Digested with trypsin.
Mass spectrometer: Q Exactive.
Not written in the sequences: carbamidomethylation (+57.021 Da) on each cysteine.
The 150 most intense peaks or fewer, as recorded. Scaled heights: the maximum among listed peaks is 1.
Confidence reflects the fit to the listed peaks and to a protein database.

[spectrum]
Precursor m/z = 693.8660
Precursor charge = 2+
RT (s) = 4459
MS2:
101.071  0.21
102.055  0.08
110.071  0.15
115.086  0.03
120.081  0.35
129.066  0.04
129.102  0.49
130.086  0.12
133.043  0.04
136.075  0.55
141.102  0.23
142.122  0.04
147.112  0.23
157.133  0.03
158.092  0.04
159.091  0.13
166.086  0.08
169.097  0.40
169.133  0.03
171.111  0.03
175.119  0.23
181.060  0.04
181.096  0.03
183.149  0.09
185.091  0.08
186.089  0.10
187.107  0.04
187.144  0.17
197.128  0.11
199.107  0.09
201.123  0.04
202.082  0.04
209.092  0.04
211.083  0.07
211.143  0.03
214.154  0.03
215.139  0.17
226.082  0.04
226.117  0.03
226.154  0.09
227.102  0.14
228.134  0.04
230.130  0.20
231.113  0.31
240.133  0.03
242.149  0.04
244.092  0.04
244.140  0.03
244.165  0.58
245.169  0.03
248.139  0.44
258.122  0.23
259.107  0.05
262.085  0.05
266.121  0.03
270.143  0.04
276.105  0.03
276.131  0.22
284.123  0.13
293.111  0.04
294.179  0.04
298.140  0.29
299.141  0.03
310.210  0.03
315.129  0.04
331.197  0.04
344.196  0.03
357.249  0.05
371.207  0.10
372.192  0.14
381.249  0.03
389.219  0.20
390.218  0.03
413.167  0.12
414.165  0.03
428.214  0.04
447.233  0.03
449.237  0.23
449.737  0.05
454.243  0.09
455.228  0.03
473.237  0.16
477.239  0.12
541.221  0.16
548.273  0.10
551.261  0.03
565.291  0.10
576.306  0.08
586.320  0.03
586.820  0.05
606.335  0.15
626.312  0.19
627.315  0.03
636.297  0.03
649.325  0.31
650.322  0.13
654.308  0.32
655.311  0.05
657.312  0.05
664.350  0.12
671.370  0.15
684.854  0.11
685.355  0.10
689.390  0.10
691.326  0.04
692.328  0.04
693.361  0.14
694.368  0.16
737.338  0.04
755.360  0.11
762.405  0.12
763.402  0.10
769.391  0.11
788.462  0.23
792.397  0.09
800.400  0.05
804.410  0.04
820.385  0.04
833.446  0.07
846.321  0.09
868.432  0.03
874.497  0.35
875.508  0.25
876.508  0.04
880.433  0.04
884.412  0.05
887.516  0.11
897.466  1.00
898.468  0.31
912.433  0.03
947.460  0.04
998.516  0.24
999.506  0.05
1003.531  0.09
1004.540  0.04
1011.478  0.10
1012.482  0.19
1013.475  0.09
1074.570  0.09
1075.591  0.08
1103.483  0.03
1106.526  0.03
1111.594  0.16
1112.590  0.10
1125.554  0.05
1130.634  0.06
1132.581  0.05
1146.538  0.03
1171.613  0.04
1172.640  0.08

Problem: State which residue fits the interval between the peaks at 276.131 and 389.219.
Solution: Observed 113.088, residue mass 113.084, matched to leucine or isoleucine (L/I).

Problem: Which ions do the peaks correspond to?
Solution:
- a1, 101.071
- E immonium, 102.055
- F immonium, 120.081
- y1-18, 129.102
- y1-17, 130.086
- y1, 147.112
- y2-18, 226.154
- y2, 244.165
- y2 M+1, 245.169
- a2, 248.139
- b2-18, 258.122
- b2-17, 259.107
- b2, 276.131
- internal PEG, 284.123
- internal GEQ, 315.129
- y3, 357.249
- b3-18, 371.207
- b3-17, 372.192
- b3, 389.219
- b3 M+1, 390.218
- internal PEGE, 413.167
- internal GEQL, 428.214
- y8^2, 449.237
- y8^2 M+1, 449.737
- b4-17, 473.237
- internal PEGEQ, 541.221
- internal PEGEQL, 654.308
- internal PEGEQL M+1, 655.311
- y6, 671.370
- precursor-18^2, 684.854
- precursor-18^2 M+1, 685.355
- y8-17, 880.433
- b8-18, 884.412
- y8, 897.466
- y8 M+1, 898.468
- y9, 998.516
- b9-18, 1012.482
- y10, 1111.594
- y10 M+1, 1112.590
- b10-18, 1125.554

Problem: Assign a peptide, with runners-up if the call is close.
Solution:
#1 QFLTPEGEQLPK 99%

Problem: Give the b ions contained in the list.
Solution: b2 and b3.